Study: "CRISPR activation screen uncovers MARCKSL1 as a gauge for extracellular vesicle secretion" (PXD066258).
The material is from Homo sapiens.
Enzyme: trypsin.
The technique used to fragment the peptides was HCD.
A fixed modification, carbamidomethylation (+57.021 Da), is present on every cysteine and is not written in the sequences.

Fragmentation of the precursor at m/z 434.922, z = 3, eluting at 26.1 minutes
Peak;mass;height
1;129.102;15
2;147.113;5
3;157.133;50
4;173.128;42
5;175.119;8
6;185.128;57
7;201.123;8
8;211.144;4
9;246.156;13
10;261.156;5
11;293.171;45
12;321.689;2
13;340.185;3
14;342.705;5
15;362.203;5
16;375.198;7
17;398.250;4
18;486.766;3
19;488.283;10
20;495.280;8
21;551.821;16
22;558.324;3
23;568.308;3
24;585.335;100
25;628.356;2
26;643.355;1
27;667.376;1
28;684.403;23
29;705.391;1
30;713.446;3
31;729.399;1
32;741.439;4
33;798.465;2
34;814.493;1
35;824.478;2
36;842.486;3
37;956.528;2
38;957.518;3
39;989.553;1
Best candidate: SLIQRFPVTNK
Posterior probability: 99%
Formula: C59H99N17O16 | Monoisotopic mass: 1301.7456 Da | Matched intensity: 25% | Cleavages seen: 8 of 10 | From protein: 3'-5' RNA helicase YTHDC2 (YTHDC2, Q9H6S0) | Neutral mass: 1301.744 Da
Interpreted peaks: 129.10 (y1-18), 147.11 (y1), 173.13 (a2), 201.12 (b2), 261.16 (y2), 362.20 (y3), 398.25 (IQR internal), 486.77 (y8-17^2+), 495.28 (y8^2+), 551.82 (y9^2+), 558.32 (y5), 705.39 (y6), 814.49 (a7), 824.48 (b7-18), 842.49 (b7), 989.55 (y8)